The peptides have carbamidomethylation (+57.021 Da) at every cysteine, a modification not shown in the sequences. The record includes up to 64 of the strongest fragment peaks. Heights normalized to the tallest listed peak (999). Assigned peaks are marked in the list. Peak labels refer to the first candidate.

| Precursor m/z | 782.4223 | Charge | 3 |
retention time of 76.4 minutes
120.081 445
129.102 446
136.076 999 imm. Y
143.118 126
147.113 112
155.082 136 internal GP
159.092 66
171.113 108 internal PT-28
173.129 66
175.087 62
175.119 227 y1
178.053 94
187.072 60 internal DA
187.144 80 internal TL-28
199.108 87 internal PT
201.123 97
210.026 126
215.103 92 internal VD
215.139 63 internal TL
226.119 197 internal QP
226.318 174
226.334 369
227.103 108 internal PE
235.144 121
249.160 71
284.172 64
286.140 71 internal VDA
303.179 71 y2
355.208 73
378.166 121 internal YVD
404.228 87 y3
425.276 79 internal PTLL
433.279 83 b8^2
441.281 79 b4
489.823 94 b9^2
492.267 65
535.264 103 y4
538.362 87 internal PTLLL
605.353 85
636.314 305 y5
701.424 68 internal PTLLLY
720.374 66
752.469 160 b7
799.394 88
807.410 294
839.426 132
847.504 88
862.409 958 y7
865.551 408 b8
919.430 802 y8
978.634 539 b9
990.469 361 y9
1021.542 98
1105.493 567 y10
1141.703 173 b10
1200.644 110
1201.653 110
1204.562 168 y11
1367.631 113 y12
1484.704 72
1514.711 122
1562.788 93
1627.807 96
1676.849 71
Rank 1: KIAQPTLLLYVDAGPETMTQR
Assignment confidence: 99%
Alternative assignments: none close
PTMs: none
Monoisotopic mass: 2344.2461 Da
Precursor error: -0.4 ppm
Share of listed intensity explained: 65%
Bond coverage: 14 of 20
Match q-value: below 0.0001
Measured neutral mass: 2344.245 Da
Stretches of unproven order: K1-Q4, P5-L7, P15-E16

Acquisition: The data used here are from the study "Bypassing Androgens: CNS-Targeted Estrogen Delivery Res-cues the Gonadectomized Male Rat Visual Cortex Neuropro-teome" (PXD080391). The sample was sourced from Rattus norvegicus. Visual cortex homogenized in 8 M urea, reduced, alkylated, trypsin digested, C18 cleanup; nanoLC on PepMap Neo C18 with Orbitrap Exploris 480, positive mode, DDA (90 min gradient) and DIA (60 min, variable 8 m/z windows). Experimental condition: strain: Brown Norway; material: visual cortex. enzyme=trypsin. For these measurements the instrument was Orbitrap Exploris 480.